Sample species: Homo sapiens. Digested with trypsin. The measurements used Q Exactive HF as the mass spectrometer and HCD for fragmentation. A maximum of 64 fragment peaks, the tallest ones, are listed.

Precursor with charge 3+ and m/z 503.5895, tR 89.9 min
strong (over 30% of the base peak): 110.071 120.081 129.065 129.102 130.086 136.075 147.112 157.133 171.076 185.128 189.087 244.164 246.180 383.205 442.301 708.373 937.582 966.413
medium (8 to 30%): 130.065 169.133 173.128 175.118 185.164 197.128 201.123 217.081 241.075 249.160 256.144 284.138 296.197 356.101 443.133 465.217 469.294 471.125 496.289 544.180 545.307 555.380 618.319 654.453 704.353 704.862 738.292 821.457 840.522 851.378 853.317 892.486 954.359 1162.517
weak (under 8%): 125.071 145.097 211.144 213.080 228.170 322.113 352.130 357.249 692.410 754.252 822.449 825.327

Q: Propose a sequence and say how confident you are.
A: TDDCHPWVLPVVK - 0.99

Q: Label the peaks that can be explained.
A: 147.11 y1, 246.18 y2, 173.13 y3^2, 442.30 y4, 555.38 y5, 654.45 y6, 840.52 y7, 937.58 y8, 469.29 y8^2, 704.35 y12^2, 217.08 b2, 129.10 y1-H2O, 130.09 y1-NH3, 228.17 y2-H2O, 189.09 a2, 296.20 int. PVV, 356.10 int. DCH, 383.21 int. PWV, 471.13 int. DDCH, 496.29 int. PWVL, 692.41 int. PWVLPV, 110.07 imm. H

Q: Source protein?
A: Aspartate aminotransferase, cytoplasmic (GOT1, P17174), residues 43 to 55.

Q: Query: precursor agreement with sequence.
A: The m/z calculates to 503.5904, so the error is -1.8 ppm.